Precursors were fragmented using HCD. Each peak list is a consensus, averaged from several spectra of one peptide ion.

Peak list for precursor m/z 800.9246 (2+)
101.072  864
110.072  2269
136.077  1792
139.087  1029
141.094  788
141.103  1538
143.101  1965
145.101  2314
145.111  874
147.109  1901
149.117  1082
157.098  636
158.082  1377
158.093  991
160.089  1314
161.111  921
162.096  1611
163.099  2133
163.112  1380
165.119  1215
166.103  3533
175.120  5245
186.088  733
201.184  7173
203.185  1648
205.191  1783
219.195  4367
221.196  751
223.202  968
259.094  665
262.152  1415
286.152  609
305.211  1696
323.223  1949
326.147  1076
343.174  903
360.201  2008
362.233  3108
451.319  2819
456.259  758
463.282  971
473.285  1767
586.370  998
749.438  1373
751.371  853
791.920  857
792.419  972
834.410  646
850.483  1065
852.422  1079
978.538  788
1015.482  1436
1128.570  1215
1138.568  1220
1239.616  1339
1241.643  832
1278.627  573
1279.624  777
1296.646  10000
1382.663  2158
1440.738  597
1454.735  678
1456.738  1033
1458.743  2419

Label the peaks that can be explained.
* 175.12 = y1 +R
* 360.20 = y3 +GQ
* 473.29 = y4 +L
* 586.37 = y5 +I
* 749.44 = y6 +Y
* 850.48 = y7 +T
* 978.54 = y8 +Q
* 1138.57 = y9 +C[Carbamidomethyl]
* 1239.62 = y10 +T
* 362.23 = b1 +[iTRAQ8plex]-G
* 463.28 = b2 +T
* 751.37 = b4 +C[Carbamidomethyl]Q
* 852.42 = b5 +T
* 1015.48 = b6 +Y
* 1128.57 = b7 +I
* 1241.64 = b8 +L
* 158.09 = y1-NH3
* 286.15 = y2-NH3
* 343.17 = y3-NH3
* 456.26 = y4-NH3
* 834.41 = b5-H2O
* 791.92 = parent-H2O++
* 792.42 = parent-NH3++
* 101.07 = imm. Q
* 136.08 = imm. Y
* 305.21 = tag ion

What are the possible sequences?
[iTRAQ8plex]-GTC[Carbamidomethyl]QTYILGQR
Conf.: 0.99

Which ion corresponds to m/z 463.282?
m/z 463.282 represents b2, namely the first 2 residues (GT), charge 1+.

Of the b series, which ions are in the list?
b1, b2, b4, b5, b6, b7 and b8.

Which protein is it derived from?
Osmotically-inducible putative lipoprotein OsmE (osmE, P0ADB1), residues 66 to 76.

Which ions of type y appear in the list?
y1, y3, y4, y5, y6, y7, y8, y9 and y10.